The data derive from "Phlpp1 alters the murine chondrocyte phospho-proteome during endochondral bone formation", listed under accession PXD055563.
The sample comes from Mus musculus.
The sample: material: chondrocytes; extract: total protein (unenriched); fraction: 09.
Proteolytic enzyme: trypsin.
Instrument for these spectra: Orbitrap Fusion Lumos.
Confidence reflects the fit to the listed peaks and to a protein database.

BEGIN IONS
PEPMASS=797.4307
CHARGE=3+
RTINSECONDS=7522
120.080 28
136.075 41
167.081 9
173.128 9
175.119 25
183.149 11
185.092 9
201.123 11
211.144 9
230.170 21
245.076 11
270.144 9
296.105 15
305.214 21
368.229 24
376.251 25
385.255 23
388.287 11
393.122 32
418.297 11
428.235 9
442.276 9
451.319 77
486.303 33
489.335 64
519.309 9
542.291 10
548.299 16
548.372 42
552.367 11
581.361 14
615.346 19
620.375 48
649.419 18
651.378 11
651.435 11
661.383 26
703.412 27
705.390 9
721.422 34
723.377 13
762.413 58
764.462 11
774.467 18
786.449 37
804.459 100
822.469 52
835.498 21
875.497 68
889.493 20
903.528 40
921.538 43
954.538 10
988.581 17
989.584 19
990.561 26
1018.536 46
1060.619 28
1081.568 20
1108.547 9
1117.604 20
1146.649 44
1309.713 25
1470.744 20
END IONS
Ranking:
* (tmtpro)-ALMTTVC(cam)YSAIIFETPLR	99%
Mods: a TMTpro tag on the N-terminus and carbamidomethylation on C7
Theoretical neutral mass: 2389.2710 Da
Mass error: -0.3 ppm
Intensity explained: 58%
Backbone bonds with an ion: 15 of 17
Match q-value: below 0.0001
Protein's organism: Mus musculus
What each peak is: imm F at 120.080 | imm Y at 136.075 | TV-CO internal at 173.128 | y1 at 175.119 | PL-CO internal at 183.149 | TV internal at 201.123 | PL internal at 211.144 | cleaved tag at 305.214 | y3-NH3 at 368.229 | b1 at 376.251 | y3 at 385.255 | y4 at 486.303 | b2 at 489.335 | y5 at 615.346 | b3 at 620.375 | b4-H2O at 703.412 | b4 at 721.422 | y6 at 762.413 | b5-H2O at 804.459 | b5 at 822.469 | y7 at 875.497 | b6-H2O at 903.528 | b6 at 921.538 | y8 at 988.581 | y8 isotope at 989.584 | b7 at 1081.568 | y10 at 1146.649 | y11 at 1309.713